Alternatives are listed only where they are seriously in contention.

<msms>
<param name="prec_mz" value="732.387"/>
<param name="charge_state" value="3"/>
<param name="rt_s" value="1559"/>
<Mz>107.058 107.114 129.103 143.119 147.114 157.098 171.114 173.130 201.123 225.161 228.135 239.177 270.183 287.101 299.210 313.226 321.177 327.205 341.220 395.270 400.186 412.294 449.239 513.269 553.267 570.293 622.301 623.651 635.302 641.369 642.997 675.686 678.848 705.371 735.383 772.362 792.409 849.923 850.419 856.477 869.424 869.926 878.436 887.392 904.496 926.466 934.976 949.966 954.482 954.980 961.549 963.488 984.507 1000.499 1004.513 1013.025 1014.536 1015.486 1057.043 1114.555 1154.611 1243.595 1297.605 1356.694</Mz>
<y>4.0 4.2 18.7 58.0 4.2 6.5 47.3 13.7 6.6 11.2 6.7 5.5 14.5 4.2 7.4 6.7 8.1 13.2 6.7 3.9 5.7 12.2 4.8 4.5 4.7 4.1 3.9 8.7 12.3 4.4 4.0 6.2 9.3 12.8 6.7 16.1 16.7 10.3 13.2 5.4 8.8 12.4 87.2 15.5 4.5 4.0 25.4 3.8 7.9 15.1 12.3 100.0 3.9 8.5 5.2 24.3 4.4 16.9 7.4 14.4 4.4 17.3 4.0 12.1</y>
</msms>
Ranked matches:
1) GLVGLGDNLLEVKDHGEQSSK	99%
Monoisotopic mass: 2194.1230 Da
Cleavages seen: 17 of 20
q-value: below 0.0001
Source protein: CRISPR system Cmr subunit Cmr4 (DEACI_0430, A0A8S0VYA5)
Species: Acididesulfobacillus acetoxydans
Measured neutral mass: 2194.139 Da
Order taken from the database: G1-L2, G16-E17
Identified fragments: 129.103: y1-H2O | 143.119: a2 | 147.114: y1 | 157.098: int. VG | 171.114: b2 | 228.135: int. NL | 270.183: b3 | 287.101: int. GDN | 299.210: a4 | 321.177: y3 | 327.205: b4 | 341.220: int. NLL | 400.186: int. LGDN | 449.239: y4 | 622.301: y11(2+) | 635.302: y6 | 675.686: y19(3+) | 678.848: y12(2+) | 735.383: y13(2+) | 772.362: y7 | 792.409: y14(2+) | 849.923: y15(2+) | 850.419: y15(2+) iso1 | 869.424: y16-H2O(2+) | 869.926: y16-NH3(2+) | 878.436: y16(2+) | 887.392: y8 | 926.466: y17-NH3(2+) | 934.976: y17(2+) | 954.482: y18-H2O(2+) | 954.980: y18-NH3(2+) | 963.488: y18(2+) | 1004.513: y19-NH3(2+) | 1013.025: y19(2+) | 1015.486: y9 | 1114.555: y10 | 1243.595: y11 | 1356.694: y12

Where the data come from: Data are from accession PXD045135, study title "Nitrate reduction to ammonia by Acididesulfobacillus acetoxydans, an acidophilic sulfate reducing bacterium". The material is from Acididesulfobacillus acetoxydans. Sample conditions: strain: DSM 29876; material: cells; medium: anoxic basal medium with glycerol and yeast extract; time: mid-exponential phase; treatment: sulfate as electron acceptor (20 mM sulfate). For digestion, trypsin was used. Peptides were fragmented with HCD and the spectra were recorded on Orbitrap Exploris 480.